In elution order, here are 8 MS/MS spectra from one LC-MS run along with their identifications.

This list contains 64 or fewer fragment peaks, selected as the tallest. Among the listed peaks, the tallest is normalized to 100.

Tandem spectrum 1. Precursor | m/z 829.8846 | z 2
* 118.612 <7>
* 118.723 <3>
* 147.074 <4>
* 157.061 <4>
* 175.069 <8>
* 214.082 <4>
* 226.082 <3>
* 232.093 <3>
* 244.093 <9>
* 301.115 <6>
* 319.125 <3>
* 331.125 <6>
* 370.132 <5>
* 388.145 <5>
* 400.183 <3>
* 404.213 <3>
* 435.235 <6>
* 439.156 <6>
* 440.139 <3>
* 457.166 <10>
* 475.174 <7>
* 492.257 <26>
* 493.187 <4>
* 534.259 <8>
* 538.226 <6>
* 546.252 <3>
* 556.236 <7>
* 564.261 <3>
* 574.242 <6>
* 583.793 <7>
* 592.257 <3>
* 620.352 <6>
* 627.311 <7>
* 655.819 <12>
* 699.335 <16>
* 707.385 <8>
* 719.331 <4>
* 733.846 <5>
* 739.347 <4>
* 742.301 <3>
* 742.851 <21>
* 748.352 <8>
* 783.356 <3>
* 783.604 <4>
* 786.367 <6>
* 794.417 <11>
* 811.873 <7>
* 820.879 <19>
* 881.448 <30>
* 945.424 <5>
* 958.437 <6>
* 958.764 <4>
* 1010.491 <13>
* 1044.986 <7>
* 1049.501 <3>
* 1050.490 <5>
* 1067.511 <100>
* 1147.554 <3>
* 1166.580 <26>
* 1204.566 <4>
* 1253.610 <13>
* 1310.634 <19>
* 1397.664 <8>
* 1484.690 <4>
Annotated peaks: y3 +PRY (435.235), y4 +G (492.257), y5 +K (620.352), y6 +S (707.385), y7 +S (794.417), y8 +S (881.448), y9 +E (1010.491), y10 +G (1067.511), y10(2+) (534.259), y11 +V (1166.580), y11(2+) (583.793), y12 +S (1253.610), y12(2+) (627.311), y13 +G (1310.634), y13(2+) (655.819), y14 +S (1397.664), y14(2+) (699.335), y15 +S (1484.690), y15(2+) (742.851), y16(2+) +S (786.367), b2 +SS (175.069), b6 (493.187), b7 +V (592.257), b16(2+) (739.347), y10-18 (1049.501), y10-17 (1050.490), y15-18(2+) (733.846), b2-18 (157.061), b3-18 (244.093), b4-18 (331.125), b5-18 (388.145), b6-18 (475.174), b7-18 (574.242), a2 (147.074), a7 (564.261), prec-18(2+) (820.879), int(SSG-18) (214.082), int(SSG) (232.093), int(SSSG) (319.125)
Peptide: SSSSGSVGESSSKGPRY
How sure: 0.99
Calculated mass: 1657.7544 Da
Error: +0.2 ppm

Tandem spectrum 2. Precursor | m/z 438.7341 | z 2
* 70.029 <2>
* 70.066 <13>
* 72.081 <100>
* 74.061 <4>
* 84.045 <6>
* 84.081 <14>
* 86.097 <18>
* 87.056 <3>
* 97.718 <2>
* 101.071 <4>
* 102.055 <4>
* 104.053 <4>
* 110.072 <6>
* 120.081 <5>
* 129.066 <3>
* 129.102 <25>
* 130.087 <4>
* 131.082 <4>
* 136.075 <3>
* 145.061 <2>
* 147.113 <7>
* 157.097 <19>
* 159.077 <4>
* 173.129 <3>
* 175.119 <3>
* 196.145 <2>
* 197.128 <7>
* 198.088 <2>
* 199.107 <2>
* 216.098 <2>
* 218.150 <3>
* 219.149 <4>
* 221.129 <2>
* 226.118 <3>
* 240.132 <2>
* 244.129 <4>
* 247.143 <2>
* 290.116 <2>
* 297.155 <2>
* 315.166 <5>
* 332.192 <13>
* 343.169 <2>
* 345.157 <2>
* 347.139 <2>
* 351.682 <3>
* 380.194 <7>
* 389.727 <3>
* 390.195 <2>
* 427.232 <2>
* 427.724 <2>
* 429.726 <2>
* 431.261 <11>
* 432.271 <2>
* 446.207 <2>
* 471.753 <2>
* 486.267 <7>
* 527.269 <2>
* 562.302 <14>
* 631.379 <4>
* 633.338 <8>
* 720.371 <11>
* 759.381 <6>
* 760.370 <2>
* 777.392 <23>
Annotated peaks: y1 +K (147.113), y2 +A (218.150), y3 +N (332.192), y4 +V (431.261), y5 +M (562.302), y6 +A (633.338), y7 +S (720.371), y8 +G (777.392), b2 +VG (157.097), b3 +S (244.129), b4 +A (315.166), b5 +M (446.207), y1-17 (130.087), y7-18(2+) (351.682), y8-18 (759.381), y8-17 (760.370), y8-18(2+) (380.194), b3-18 (226.118), b4-18 (297.155), b6-18 (527.269), a2 (129.102), prec-18(2+) (429.726), int(SA-28) (131.082), int(GS) (145.061), int(SA) (159.077), int(GSA-18) (198.088), int(GSA) (216.098), int(SAM) (290.116), int(MVN) (345.157), int(GSAM) (347.139), imm V (72.081), imm K-17 (84.081), imm N (87.056), imm M (104.053)
Peptide: VGSAMVNAK
How sure: 0.99
Calculated mass: 875.4535 Da
Error: +0.2 ppm

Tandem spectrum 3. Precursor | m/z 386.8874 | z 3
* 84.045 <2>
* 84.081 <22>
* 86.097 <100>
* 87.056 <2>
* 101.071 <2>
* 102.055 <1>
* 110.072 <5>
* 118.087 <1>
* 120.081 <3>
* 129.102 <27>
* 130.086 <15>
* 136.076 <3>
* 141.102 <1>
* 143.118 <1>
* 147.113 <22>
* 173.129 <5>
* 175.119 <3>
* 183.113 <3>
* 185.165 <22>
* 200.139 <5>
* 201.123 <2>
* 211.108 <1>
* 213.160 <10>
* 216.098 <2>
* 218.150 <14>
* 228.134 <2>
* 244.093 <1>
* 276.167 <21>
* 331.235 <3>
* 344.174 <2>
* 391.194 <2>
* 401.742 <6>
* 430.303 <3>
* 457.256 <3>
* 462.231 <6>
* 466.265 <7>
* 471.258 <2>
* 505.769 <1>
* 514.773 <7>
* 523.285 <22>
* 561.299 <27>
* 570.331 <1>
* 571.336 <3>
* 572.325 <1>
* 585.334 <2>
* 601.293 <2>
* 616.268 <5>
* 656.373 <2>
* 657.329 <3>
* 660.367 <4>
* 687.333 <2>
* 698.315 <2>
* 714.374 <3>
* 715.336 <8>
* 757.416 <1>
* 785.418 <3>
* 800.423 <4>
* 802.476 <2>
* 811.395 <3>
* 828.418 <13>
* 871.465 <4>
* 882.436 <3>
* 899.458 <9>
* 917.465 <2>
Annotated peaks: y1 +K (147.113), y2 +A (218.150), y3 +L (331.235), y4 +V (430.303), y7 +TRD (802.476), y7(2+) (401.742), y8(2+) +E (466.265), y9(2+) +N (523.285), b2 +IN (228.134), b7 (828.418), b8(2+) +L (471.258), y1-18 (129.102), y1-17 (130.086), y2-17 (201.123), y8-18(2+) (457.256), y9-17(2+) (514.773), b2-17 (211.108), b7-17 (811.395), a2 (200.139), a7 (800.423), int(VL-28) (185.165), int(VL) (213.160), int(NE-28) (216.098), int(NE) (244.093), imm E-18 (84.045), imm K-17 (84.081), imm L/I (86.097), imm N (87.056), imm E (102.055)
Peptide: INETRDVLAK
How sure: 0.99
Calculated mass: 1157.6404 Da
Error: -0.1 ppm

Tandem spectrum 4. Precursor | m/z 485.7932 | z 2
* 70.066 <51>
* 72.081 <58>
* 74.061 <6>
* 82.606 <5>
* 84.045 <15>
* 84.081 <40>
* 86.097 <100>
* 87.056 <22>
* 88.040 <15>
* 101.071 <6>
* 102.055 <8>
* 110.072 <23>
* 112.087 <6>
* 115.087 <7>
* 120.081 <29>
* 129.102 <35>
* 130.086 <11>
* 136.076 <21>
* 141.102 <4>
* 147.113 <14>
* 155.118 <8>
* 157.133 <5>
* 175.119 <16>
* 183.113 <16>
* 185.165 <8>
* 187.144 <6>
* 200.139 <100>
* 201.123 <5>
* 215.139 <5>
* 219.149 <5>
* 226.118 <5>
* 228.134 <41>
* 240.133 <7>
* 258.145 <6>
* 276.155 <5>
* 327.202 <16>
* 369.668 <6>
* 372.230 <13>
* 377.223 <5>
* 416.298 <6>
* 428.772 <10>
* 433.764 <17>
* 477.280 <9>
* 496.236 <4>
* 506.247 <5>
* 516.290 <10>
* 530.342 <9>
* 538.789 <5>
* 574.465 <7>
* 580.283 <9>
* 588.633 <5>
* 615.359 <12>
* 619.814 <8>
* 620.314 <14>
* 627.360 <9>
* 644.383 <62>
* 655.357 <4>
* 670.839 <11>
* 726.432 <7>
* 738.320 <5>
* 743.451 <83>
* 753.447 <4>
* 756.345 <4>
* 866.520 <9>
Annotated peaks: y1 +K (147.113), y3 +LR (416.298), y4 +N (530.342), y5 +N (644.383), y6 +V (743.451), y6(2+) (372.230), y7(2+) +L (428.772), b2 +NL (228.134), b3 +V (327.202), y1-18 (129.102), y1-17 (130.086), y5-17 (627.360), y6-17 (726.432), a1 (87.056), a2 (200.139), prec-17(2+) (477.280), imm V (72.081), imm K-17 (84.081), imm L/I (86.097), imm R-17 (112.087)
Peptide: NLVNNLRK
How sure: 0.99
Calculated mass: 969.5720 Da
Error: -0.1 ppm

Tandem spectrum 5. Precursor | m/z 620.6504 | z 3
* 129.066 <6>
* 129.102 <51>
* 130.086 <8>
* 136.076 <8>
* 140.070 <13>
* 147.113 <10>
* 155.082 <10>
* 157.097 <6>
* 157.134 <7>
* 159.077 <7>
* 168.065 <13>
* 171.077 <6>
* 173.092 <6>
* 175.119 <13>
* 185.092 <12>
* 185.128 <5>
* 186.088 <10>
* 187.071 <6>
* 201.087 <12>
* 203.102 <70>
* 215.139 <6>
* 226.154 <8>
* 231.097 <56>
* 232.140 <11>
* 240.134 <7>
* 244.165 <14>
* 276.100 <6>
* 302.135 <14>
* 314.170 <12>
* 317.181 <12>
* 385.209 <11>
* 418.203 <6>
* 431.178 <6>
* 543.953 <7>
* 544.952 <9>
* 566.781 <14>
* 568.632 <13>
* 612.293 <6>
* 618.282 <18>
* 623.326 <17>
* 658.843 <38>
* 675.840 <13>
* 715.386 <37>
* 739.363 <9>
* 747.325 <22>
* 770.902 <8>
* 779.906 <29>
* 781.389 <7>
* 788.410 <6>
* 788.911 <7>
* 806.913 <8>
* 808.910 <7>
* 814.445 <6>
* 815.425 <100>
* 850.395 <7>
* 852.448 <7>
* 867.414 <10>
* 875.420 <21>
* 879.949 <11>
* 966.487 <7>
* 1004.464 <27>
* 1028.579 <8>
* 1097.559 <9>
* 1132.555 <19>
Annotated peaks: y1 +R (175.119), y3 +NE (418.203), y5 +AE (618.282), y6 +E (747.325), y7 +K (875.420), y8 +E (1004.464), y9 +K (1132.555), y9(2+) (566.781), y10(2+) +L (623.326), y11(2+) +A (658.843), y12(2+) +I (715.386), y13(2+) +E (779.906), y14(2+) +A (815.425), y14(3+) (543.953), y15(2+) +E (879.949), b2 +TE (231.097), b3 +A (302.135), b4 +E (431.178), y13-18(2+) (770.902), y14-17(2+) (806.913), a2 (203.102), int(IA-28) (157.134), int(EA-28) (173.092), int(IA) (185.128), int(EA) (201.087), int(AEI) (314.170), int(AEIA) (385.209)
Peptide: TEAEIALKEKEAENER
How sure: 0.99
Calculated mass: 1858.9272 Da
Error: +1.1 ppm

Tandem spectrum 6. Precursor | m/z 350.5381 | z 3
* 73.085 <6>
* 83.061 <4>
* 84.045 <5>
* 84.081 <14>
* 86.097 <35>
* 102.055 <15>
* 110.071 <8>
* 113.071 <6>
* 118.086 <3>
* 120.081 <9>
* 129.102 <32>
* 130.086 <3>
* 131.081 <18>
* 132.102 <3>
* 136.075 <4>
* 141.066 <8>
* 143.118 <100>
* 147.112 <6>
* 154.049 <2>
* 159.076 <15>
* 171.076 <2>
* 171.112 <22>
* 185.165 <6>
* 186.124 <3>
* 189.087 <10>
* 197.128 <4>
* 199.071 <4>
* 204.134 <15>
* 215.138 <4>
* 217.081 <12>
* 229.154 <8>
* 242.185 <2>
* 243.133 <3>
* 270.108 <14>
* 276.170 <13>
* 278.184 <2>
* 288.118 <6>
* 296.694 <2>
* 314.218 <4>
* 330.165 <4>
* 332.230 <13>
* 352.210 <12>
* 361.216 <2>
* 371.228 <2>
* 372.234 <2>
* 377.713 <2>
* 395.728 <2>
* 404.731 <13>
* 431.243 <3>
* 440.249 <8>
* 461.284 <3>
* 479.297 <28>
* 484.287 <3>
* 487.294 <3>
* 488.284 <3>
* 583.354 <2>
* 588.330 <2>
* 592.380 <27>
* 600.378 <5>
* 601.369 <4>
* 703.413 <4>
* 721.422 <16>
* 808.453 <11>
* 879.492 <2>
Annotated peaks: y1 +K (147.112), y2 +G (204.134), y3 +K (332.230), y4 +F (479.297), y5 +I (592.380), y5(2+) (296.694), y6 +E (721.422), y6(2+) (361.216), y7 +S (808.453), y7(2+) (404.731), y8 +A (879.492), y8(2+) (440.249), b2 +AV (171.112), y1-18 (129.102), y1-17 (130.086), y2-18 (186.124), y3-18 (314.218), y4-18 (461.284), y6-18 (703.413), y6-18(2+) (352.210), y7-18(2+) (395.728), y8-18(2+) (431.243), a2 (143.118), int(AS-28) (131.081), int(AS-18) (141.066), int(AS) (159.076), int(SE-28) (189.087), int(SE-18) (199.071), int(EI-28) (215.138), int(SE) (217.081), int(EI) (243.133), int(ASE-18) (270.108), int(FK) (276.170), int(ASE) (288.118), int(SEI) (330.165), imm E-18 (84.045), imm K-17 (84.081), imm L/I (86.097), imm E (102.055), imm F (120.081)
Peptide: AVASEIFKGK
How sure: 0.99
Calculated mass: 1048.5917 Da
Error: +0.7 ppm

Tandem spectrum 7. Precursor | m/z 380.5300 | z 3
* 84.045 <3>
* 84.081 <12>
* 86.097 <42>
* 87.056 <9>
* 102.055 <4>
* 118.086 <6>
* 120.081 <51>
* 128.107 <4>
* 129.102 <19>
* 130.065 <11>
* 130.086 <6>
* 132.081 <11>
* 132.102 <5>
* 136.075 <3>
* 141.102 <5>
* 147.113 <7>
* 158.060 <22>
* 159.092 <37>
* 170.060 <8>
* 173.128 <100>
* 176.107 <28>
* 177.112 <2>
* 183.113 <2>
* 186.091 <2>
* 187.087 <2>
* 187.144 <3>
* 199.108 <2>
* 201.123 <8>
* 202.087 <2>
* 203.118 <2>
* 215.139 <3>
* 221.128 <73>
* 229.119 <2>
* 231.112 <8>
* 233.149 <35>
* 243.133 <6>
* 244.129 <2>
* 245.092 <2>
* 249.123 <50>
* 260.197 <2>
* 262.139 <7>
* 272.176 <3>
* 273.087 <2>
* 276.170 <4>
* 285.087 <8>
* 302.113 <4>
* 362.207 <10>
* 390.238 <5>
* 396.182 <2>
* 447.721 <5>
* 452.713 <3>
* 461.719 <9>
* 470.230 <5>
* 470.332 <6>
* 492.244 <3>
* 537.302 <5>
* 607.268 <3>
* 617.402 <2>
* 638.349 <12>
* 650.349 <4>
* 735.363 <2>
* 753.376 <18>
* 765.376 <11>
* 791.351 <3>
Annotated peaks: y1 +K (147.113), y2 +D (262.139), y3 +K (390.238), y4 +F (537.302), y5 +T (638.349), y6 +D (753.376), y7(2+) +W (470.230), b2 +SL (201.123), y1-18 (129.102), y1-17 (130.086), y2-18 (244.129), y6-18 (735.363), y7-17(2+) (461.719), b2-18 (183.113), a2 (173.128), int(TF-28) (221.128), int(TF-18) (231.112), int(TF) (249.123), int(FK) (276.170), int(WD) (302.113), int(DTFK) (492.244), imm K-17 (84.081), imm L/I (86.097), imm F (120.081), imm W (159.092)
Peptide: SLWDTFKDK
How sure: 0.99
Calculated mass: 1138.5659 Da
Error: +2.0 ppm

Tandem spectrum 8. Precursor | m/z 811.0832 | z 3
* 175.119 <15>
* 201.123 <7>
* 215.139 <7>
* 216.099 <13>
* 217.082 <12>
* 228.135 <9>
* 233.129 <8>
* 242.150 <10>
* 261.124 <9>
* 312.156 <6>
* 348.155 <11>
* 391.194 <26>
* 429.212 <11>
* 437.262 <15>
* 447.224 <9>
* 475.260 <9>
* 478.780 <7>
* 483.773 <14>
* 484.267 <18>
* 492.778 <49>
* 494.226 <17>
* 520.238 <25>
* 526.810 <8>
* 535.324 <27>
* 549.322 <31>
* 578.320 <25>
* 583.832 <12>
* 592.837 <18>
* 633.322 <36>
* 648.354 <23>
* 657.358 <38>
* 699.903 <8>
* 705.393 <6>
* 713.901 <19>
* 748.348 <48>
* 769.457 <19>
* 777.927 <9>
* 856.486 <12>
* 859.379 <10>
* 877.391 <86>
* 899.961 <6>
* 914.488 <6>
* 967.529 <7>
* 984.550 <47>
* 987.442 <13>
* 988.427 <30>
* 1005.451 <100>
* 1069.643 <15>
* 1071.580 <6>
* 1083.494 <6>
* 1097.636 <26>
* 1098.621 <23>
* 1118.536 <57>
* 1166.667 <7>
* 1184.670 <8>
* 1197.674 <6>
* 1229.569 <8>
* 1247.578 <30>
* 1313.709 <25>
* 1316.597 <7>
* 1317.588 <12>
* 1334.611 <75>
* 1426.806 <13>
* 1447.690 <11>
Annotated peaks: y1 +R (175.119), y3 +SE (391.194), y4 +E (520.238), y5 +L (633.322), y6 +D (748.348), y7 +E (877.391), y8 +Q (1005.451), y9 +L (1118.536), y10 +E (1247.578), y11 +S (1334.611), y12 +I (1447.690), b6 (769.457), b7 +S (856.486), b8 +Q (984.550), b8(2+) (492.778), b9 +I (1097.636), b9(2+) (549.322), b10 +S (1184.670), b10(2+) (592.837), b11 +E (1313.709), b11(2+) (657.358), b12 +L (1426.806), b12(2+) (713.901), b13(2+) +Q (777.927), b15(2+) +ED (899.961), y7-18 (859.379), y8-18 (987.442), y8-17 (988.427), y8-18(2+) (494.226), y10-18 (1229.569), y11-18 (1316.597), y11-17 (1317.588), b8-17 (967.529), b8-18(2+) (483.773), b8-17(2+) (484.267), b10-18(2+) (583.832), b11-18(2+) (648.354), b12-17(2+) (705.393), a9 (1069.643), int(IS) (201.123), int(SQ) (216.099), int(ES) (217.082), int(QI) (242.150)
Peptide: KIRELESQISELQEDLESER
How sure: 0.99
Calculated mass: 2430.2238 Da
Error: +1.6 ppm

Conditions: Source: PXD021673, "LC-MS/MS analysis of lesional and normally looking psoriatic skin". The sample is from Homo sapiens. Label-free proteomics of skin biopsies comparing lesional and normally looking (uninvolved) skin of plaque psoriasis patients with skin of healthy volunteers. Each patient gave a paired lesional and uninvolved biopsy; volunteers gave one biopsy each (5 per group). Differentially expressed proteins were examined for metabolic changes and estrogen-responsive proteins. Digestion: trypsin. Which instrument and fragmentation? Q Exactive and HCD.